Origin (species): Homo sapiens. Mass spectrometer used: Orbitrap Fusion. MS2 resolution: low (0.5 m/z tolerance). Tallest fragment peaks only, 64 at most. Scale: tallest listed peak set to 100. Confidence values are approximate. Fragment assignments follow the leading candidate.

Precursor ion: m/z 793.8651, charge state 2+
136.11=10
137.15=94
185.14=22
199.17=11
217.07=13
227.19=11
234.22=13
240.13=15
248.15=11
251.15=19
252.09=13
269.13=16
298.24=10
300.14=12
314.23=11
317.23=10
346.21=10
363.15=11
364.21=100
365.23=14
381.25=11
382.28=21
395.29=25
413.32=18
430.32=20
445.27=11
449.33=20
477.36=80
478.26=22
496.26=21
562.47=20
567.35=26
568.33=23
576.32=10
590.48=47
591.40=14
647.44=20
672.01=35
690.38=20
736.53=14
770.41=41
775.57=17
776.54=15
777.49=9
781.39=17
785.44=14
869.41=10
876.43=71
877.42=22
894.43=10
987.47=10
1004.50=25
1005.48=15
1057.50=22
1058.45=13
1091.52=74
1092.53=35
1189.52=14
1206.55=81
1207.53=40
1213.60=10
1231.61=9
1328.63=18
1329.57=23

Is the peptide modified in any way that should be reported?
Yes, this peptide has a heavy SILAC label on K3 and a heavy SILAC label on R13.

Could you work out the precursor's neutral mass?
Neutral mass: 1585.716 Da; formula: (m/z − 1.00728) × 2.

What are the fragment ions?
m/z 185.14: y1
m/z 298.24: y2
m/z 445.27: y3
m/z 576.32: y4
m/z 690.38: y5
m/z 876.43: y7
m/z 1004.50: y8
m/z 1091.52: y9
m/z 1206.55: y10
m/z 672.01: y11(2+)
m/z 736.53: y12(2+)
m/z 381.25: b3
m/z 496.26: b4
m/z 449.33: b8(2+)
m/z 987.47: y8-17
m/z 1189.52: y10-17
m/z 363.15: b3-18
m/z 364.21: b3-17
m/z 217.07: a2
m/z 869.41: a8
m/z 365.23: b3-17 13C
m/z 877.42: y7 13C
m/z 1005.48: y8 13C
m/z 1092.53: y9 13C
m/z 1207.53: y10 13C

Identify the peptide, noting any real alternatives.
DEK(+8)DSQGENMFLR(+10) - near certain

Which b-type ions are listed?
b3, b4 and b8.

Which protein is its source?
Nuclear pore complex protein Nup93 (NUP93, Q8N1F7), residues 556 to 568.

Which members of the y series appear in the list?
y1, y2, y3, y4, y5, y7, y8, y9, y10, y11 and y12.